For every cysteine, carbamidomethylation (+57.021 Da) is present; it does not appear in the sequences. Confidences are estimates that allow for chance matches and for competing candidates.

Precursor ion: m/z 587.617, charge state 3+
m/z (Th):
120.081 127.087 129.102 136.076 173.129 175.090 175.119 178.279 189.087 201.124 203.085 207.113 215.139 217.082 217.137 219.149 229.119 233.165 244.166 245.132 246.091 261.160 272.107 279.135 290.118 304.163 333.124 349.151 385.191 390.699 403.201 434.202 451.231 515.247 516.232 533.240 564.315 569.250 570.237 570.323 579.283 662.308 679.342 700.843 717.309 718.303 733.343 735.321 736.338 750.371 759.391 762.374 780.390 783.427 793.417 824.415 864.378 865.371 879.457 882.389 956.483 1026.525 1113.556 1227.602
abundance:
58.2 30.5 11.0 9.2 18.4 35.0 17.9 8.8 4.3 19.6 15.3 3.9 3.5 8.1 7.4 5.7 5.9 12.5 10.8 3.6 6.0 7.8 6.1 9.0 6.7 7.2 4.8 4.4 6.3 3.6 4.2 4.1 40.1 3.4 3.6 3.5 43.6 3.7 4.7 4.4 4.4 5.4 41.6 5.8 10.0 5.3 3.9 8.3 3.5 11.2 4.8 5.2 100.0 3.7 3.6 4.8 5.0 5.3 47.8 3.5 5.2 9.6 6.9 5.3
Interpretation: AMSIMNSFVTDIFER (almost certain, 99%)
Modifications: none
Monoisotopic mass: 1759.8273 Da
Protein match: Histone H2B type 1-A (H2bc1, P70696)
Organism: Mus musculus
Neutral mass: 1759.829 Da
Peak identities:
- imm(F), 120.081
- int(SI-CO), 173.129
- a2, 175.090
- y1, 175.119
- int(TD-CO), 189.087
- int(SI), 201.124
- b2, 203.085
- int(TD), 217.082
- int(IM-CO), 217.137
- int(DI), 229.119
- int(IF-CO), 233.165
- int(IM), 245.132
- int(MN), 246.091
- int(IF), 261.160
- b3-H2O, 272.107
- b3, 290.118
- y2, 304.163
- int(MNS), 333.124
- int(NSF), 349.151
- b4-H2O, 385.191
- y6^2, 390.699
- b4, 403.201
- y3-NH3, 434.202
- y3, 451.231
- b5-H2O, 516.232
- y4, 564.315
- y5, 679.342
- b7-H2O, 717.309
- b7, 735.321
- y6-H2O, 762.374
- y6, 780.390
- b8-H2O, 864.378
- y7, 879.457
- b8, 882.389
- y8, 1026.525
- y9, 1113.556
- y10, 1227.602

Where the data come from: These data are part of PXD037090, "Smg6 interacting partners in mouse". The sample was sourced from Mus musculus. Sample details: material: chromatoid body from testis; genotype: Smg6 germ-cell conditional knockout (Ngn3-Cre); extract: DDX4 immunoprecipitation (chromatoid body isolation). Cleavage enzyme: trypsin. Note that the data were acquired on LTQ Orbitrap Elite with HCD fragmentation.